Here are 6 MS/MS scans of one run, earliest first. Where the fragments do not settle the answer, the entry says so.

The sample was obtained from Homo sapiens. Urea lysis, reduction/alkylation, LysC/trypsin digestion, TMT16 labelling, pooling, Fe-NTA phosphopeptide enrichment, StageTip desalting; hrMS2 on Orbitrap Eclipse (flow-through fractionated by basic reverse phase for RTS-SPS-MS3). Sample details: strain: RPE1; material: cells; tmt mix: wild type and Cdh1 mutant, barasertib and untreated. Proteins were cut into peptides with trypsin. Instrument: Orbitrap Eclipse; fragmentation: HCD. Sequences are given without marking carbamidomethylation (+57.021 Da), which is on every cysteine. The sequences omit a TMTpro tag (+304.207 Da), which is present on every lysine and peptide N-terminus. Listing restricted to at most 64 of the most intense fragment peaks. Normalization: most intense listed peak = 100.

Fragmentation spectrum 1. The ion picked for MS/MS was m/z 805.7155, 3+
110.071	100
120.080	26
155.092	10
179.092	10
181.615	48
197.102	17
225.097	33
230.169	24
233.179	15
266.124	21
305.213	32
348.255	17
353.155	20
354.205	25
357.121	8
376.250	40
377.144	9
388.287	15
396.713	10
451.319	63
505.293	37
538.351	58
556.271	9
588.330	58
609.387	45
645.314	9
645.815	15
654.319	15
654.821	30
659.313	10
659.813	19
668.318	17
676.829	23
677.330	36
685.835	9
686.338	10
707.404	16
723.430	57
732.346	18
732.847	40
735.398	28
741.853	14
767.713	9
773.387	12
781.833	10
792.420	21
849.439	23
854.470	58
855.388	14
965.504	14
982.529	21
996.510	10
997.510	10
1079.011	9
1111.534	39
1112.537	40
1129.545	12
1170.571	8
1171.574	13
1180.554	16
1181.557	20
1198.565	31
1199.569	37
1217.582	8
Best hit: AET[+79.9663]FGGFDSHQMNASK
Match confidence: almost certain
Alternative assignments: -
Backbone bonds with an ion: 8 of 15
What each peak is:
110.071	100	immonium H
120.080	26	immonium F
155.092	10	unassigned
179.092	10	unassigned
181.615	48	unassigned
197.102	17	SH-CO internal
225.097	33	SH internal
230.169	24	unassigned
233.179	15	unassigned
266.124	21	HQ internal
305.213	32	whole tag
348.255	17	a1
353.155	20	SHQ internal
354.205	25	unassigned
357.121	8	unassigned
376.250	40	b1
377.144	9	GGFD internal
388.287	15	unassigned
396.713	10	unassigned
451.319	63	y1
505.293	37	b2
538.351	58	y2
556.271	9	unassigned
588.330	58	b3-H3PO4
609.387	45	y3
645.314	9	unassigned
645.815	15	unassigned
654.319	15	unassigned
654.821	30	unassigned
659.313	10	unassigned
659.813	19	unassigned
668.318	17	b10-H3PO4++
676.829	23	unassigned
677.330	36	unassigned
685.835	9	unassigned
686.338	10	unassigned
707.404	16	unassigned
723.430	57	y4
732.346	18	b11-H3PO4++
732.847	40	unassigned
735.398	28	b4-H3PO4
741.853	14	unassigned
767.713	9	unassigned
773.387	12	unassigned
781.833	10	unassigned
792.420	21	b5-H3PO4
849.439	23	b6-H3PO4
854.470	58	y5
855.388	14	unassigned
965.504	14	y6-NH3
982.529	21	y6
996.510	10	b7-H3PO4
997.510	10	b7-H3PO4 isotope
1079.011	9	unassigned
1111.534	39	b8-H3PO4
1112.537	40	b8-H3PO4 isotope
1129.545	12	unassigned
1170.571	8	unassigned
1171.574	13	unassigned
1180.554	16	unassigned
1181.557	20	unassigned
1198.565	31	b9-H3PO4
1199.569	37	b9-H3PO4 isotope
1217.582	8	unassigned

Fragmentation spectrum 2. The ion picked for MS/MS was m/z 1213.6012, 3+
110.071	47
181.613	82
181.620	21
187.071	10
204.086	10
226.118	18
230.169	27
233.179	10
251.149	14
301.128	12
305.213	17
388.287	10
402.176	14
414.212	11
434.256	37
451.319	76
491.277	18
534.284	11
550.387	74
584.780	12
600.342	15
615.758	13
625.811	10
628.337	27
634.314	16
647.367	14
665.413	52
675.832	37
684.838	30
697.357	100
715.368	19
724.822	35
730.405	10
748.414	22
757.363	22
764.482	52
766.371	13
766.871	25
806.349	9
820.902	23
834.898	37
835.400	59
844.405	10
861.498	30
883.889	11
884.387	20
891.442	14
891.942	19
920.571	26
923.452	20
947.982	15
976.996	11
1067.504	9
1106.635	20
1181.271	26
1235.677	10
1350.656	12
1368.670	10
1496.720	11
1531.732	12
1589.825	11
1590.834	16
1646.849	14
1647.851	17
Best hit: EGHSPEGS[+79.9663]TVTYHLLGPQEEGEGVVDVK
Match confidence: about even
Alternative assignments: EGHSPEGST[+79.9663]VTYHLLGPQEEGEGVVDVK, less likely; EGHS[+79.9663]PEGSTVTYHLLGPQEEGEGVVDVK, less likely
What each peak is (best match):
110.071	47	immonium H
181.613	82	unassigned
181.620	21	unassigned
187.071	10	EG internal
204.086	10	unassigned
226.118	18	PQ internal
230.169	27	unassigned
233.179	10	unassigned
251.149	14	HL internal
301.128	12	YH internal
305.213	17	whole tag
388.287	10	unassigned
402.176	14	TYH internal
414.212	11	YHL internal
434.256	37	b1
451.319	76	y1
491.277	18	b2
534.284	11	unassigned
550.387	74	y2
584.780	12	b9-H3PO4++
600.342	15	a3
615.758	13	unassigned
625.811	10	unassigned
628.337	27	b3
634.314	16	b10-H3PO4++
647.367	14	unassigned
665.413	52	y3
675.832	37	unassigned
684.838	30	b11-H3PO4++
697.357	100	b4-H2O
715.368	19	b4
724.822	35	b11-H2O++
730.405	10	unassigned
748.414	22	unassigned
757.363	22	unassigned
764.482	52	y4
766.371	13	b12-H3PO4++
766.871	25	unassigned
806.349	9	b12-H2O++
820.902	23	unassigned
834.898	37	b13-H3PO4++
835.400	59	b13-H3PO4++ isotope
844.405	10	unassigned
861.498	30	unassigned
883.889	11	b13++
884.387	20	b13++ isotope
891.442	14	b14-H3PO4++
891.942	19	b14-H3PO4++ isotope
920.571	26	y6
923.452	20	b6-H2O
947.982	15	b15-H3PO4++
976.996	11	unassigned
1067.504	9	b8-H3PO4
1106.635	20	y8
1181.271	26	unassigned
1235.677	10	y9
1350.656	12	unassigned
1368.670	10	b11-H3PO4
1496.720	11	unassigned
1531.732	12	b12-H3PO4
1589.825	11	y12
1590.834	16	y12 isotope
1646.849	14	y13
1647.851	17	y13 isotope

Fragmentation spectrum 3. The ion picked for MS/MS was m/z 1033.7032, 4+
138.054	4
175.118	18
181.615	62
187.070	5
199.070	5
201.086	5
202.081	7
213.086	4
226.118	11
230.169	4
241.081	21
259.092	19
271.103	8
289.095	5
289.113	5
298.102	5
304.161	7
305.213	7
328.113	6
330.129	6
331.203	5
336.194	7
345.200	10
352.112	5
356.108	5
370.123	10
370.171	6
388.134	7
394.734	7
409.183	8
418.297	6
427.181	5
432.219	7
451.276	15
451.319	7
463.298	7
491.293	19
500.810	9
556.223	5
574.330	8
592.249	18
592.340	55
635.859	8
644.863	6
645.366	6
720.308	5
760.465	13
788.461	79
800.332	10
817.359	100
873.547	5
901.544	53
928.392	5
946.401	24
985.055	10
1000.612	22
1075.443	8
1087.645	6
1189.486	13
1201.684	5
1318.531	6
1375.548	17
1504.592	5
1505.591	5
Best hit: WTPVIVSNS[+79.9663]VVSEEEEEEAEEGENEEPQCQER
Match confidence: about even
Alternative assignments: WTPVIVSNSVVS[+79.9663]EEEEEEAEEGENEEPQCQER, about even
What each peak is (best match):
138.054	4	unassigned
175.118	18	y1
181.615	62	unassigned
187.070	5	EG internal
199.070	5	unassigned
201.086	5	EA internal
202.081	7	SN internal
213.086	4	unassigned
226.118	11	PQ internal
230.169	4	unassigned
241.081	21	EE-H2O internal
259.092	19	EE internal
271.103	8	unassigned
289.095	5	QC internal
289.113	5	unassigned
298.102	5	unassigned
304.161	7	y2
305.213	7	whole tag
328.113	6	unassigned
330.129	6	EEA internal
331.203	5	unassigned
336.194	7	unassigned
345.200	10	unassigned
352.112	5	unassigned
356.108	5	unassigned
370.123	10	EEE-H2O internal
370.171	6	unassigned
388.134	7	EEE internal
394.734	7	unassigned
409.183	8	y6++
418.297	6	unassigned
427.181	5	unassigned
432.219	7	y3
451.276	15	unassigned
451.319	7	unassigned
463.298	7	a1
491.293	19	b1
500.810	9	unassigned
556.223	5	unassigned
574.330	8	b2-H2O
592.249	18	y4
592.340	55	b2
635.859	8	unassigned
644.863	6	unassigned
645.366	6	unassigned
720.308	5	y5
760.465	13	a4
788.461	79	b4
800.332	10	y6-NH3
817.359	100	y6
873.547	5	a5
901.544	53	b5
928.392	5	y7-H2O
946.401	24	y7
985.055	10	unassigned
1000.612	22	b6
1075.443	8	y8
1087.645	6	b7
1189.486	13	y9
1201.684	5	b8
1318.531	6	y10
1375.548	17	y11
1504.592	5	y12
1505.591	5	y12 isotope

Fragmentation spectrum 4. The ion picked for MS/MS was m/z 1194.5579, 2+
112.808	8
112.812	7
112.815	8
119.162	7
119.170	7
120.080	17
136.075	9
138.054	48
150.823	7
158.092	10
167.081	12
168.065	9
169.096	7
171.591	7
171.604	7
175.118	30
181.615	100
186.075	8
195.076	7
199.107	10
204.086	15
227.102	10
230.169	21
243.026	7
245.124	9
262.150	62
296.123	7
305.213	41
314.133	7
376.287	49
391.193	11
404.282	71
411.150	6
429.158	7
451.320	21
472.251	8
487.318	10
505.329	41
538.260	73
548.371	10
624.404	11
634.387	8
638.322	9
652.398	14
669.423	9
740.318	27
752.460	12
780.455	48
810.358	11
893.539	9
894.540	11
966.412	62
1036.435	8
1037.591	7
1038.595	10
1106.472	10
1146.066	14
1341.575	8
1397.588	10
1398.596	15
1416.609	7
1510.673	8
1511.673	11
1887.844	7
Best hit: VTFQIGSFAS[+79.9663]PESDFESR
Match confidence: almost certain
Alternative assignments: -
Backbone bonds with an ion: 12 of 17; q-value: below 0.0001
What each peak is:
112.808	8	unassigned
112.812	7	unassigned
112.815	8	unassigned
119.162	7	unassigned
119.170	7	unassigned
120.080	17	immonium F
136.075	9	unassigned
138.054	48	unassigned
150.823	7	unassigned
158.092	10	y1-NH3
167.081	12	unassigned
168.065	9	unassigned
169.096	7	unassigned
171.591	7	unassigned
171.604	7	unassigned
175.118	30	y1
181.615	100	unassigned
186.075	8	unassigned
195.076	7	unassigned
199.107	10	PE-CO internal
204.086	15	unassigned
227.102	10	PE internal
230.169	21	unassigned
243.026	7	unassigned
245.124	9	y2-NH3
262.150	62	y2
296.123	7	PES-H2O internal
305.213	41	whole tag
314.133	7	PES internal
376.287	49	a1
391.193	11	y3
404.282	71	b1
411.150	6	unassigned
429.158	7	PESD internal
451.320	21	unassigned
472.251	8	unassigned
487.318	10	b2-H2O
505.329	41	b2
538.260	73	y4
548.371	10	unassigned
624.404	11	a3
634.387	8	b3-H2O
638.322	9	unassigned
652.398	14	b3
669.423	9	unassigned
740.318	27	y6
752.460	12	a4
780.455	48	b4
810.358	11	unassigned
893.539	9	b5
894.540	11	unassigned
966.412	62	y8
1036.435	8	unassigned
1037.591	7	b7
1038.595	10	unassigned
1106.472	10	y10-H3PO4
1146.066	14	unassigned
1341.575	8	unassigned
1397.588	10	y13-H3PO4
1398.596	15	y13-H3PO4 isotope
1416.609	7	unassigned
1510.673	8	y14-H3PO4
1511.673	11	y14-H3PO4 isotope
1887.844	7	unassigned

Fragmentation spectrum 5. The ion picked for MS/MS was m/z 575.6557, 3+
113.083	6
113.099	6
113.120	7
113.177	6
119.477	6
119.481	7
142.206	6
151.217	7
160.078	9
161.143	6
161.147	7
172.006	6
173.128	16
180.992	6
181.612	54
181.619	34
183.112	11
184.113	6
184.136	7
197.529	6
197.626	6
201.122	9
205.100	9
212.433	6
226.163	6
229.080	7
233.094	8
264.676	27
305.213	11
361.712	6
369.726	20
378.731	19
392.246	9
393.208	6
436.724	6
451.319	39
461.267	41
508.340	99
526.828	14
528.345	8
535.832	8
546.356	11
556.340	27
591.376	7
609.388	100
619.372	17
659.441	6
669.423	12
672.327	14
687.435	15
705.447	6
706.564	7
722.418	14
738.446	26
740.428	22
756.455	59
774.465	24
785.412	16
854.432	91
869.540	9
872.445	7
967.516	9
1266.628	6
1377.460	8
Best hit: SS[+79.9663]LLSLMTGK
Match confidence: almost certain
Alternative assignments: -
Backbone bonds with an ion: 8 of 9; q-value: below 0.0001
What each peak is:
113.083	6	unassigned
113.099	6	unassigned
113.120	7	unassigned
113.177	6	unassigned
119.477	6	unassigned
119.481	7	unassigned
142.206	6	unassigned
151.217	7	unassigned
160.078	9	unassigned
161.143	6	unassigned
161.147	7	unassigned
172.006	6	unassigned
173.128	16	LS-CO internal
180.992	6	unassigned
181.612	54	unassigned
181.619	34	unassigned
183.112	11	LS-H2O internal
184.113	6	unassigned
184.136	7	unassigned
197.529	6	unassigned
197.626	6	unassigned
201.122	9	LS internal
205.100	9	MT-CO internal
212.433	6	unassigned
226.163	6	y1++
229.080	7	unassigned
233.094	8	MT internal
264.676	27	unassigned
305.213	11	whole tag
361.712	6	y4-H2O++
369.726	20	unassigned
378.731	19	unassigned
392.246	9	b1
393.208	6	unassigned
436.724	6	unassigned
451.319	39	y1
461.267	41	b2-H3PO4
508.340	99	y2
526.828	14	unassigned
528.345	8	unassigned
535.832	8	unassigned
546.356	11	unassigned
556.340	27	unassigned
591.376	7	y3-H2O
609.388	100	y3
619.372	17	unassigned
659.441	6	unassigned
669.423	12	unassigned
672.327	14	b3
687.435	15	b4-H3PO4
705.447	6	unassigned
706.564	7	unassigned
722.418	14	y4-H2O
738.446	26	unassigned
740.428	22	y4
756.455	59	unassigned
774.465	24	b5-H3PO4
785.412	16	b4
854.432	91	b5-H2O
869.540	9	unassigned
872.445	7	b5
967.516	9	b6-H2O
1266.628	6	unassigned
1377.460	8	unassigned

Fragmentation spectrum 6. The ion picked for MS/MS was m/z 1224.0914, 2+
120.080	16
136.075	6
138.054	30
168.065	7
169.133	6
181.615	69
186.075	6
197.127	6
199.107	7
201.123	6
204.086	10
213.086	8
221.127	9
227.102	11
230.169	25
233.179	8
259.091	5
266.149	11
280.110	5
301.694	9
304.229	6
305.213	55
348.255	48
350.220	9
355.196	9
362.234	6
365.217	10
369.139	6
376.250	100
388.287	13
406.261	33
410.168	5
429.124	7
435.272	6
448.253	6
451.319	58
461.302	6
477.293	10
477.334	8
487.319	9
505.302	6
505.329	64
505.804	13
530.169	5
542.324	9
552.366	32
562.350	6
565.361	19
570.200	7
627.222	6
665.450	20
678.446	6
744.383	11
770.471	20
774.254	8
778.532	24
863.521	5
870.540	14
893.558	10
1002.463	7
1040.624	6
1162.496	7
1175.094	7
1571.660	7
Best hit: APS[+79.9663]SDEECFFDLLTK
Match confidence: more likely than not
Alternative assignments: APSS[+79.9663]DEECFFDLLTK, less likely
What each peak is (best match):
120.080	16	immonium F
136.075	6	unassigned
138.054	30	unassigned
168.065	7	unassigned
169.133	6	unassigned
181.615	69	unassigned
186.075	6	unassigned
197.127	6	unassigned
199.107	7	unassigned
201.123	6	unassigned
204.086	10	unassigned
213.086	8	unassigned
221.127	9	unassigned
227.102	11	unassigned
230.169	25	unassigned
233.179	8	unassigned
259.091	5	unassigned
266.149	11	unassigned
280.110	5	unassigned
301.694	9	unassigned
304.229	6	unassigned
305.213	55	whole tag
348.255	48	a1
350.220	9	unassigned
355.196	9	unassigned
362.234	6	unassigned
365.217	10	unassigned
369.139	6	unassigned
376.250	100	b1
388.287	13	unassigned
406.261	33	unassigned
410.168	5	FFD internal
429.124	7	unassigned
435.272	6	unassigned
448.253	6	unassigned
451.319	58	y1
461.302	6	unassigned
477.293	10	unassigned
477.334	8	unassigned
487.319	9	unassigned
505.302	6	unassigned
505.329	64	unassigned
505.804	13	unassigned
530.169	5	unassigned
542.324	9	b3-H3PO4
552.366	32	y2
562.350	6	unassigned
565.361	19	unassigned
570.200	7	CFFD internal
627.222	6	unassigned
665.450	20	y3
678.446	6	unassigned
744.383	11	b5-H3PO4
770.471	20	unassigned
774.254	8	unassigned
778.532	24	y4
863.521	5	unassigned
870.540	14	unassigned
893.558	10	y5
1002.463	7	b7-H3PO4
1040.624	6	y6
1162.496	7	b8-H3PO4
1175.094	7	precursor-H3PO4++
1571.660	7	b11-H3PO4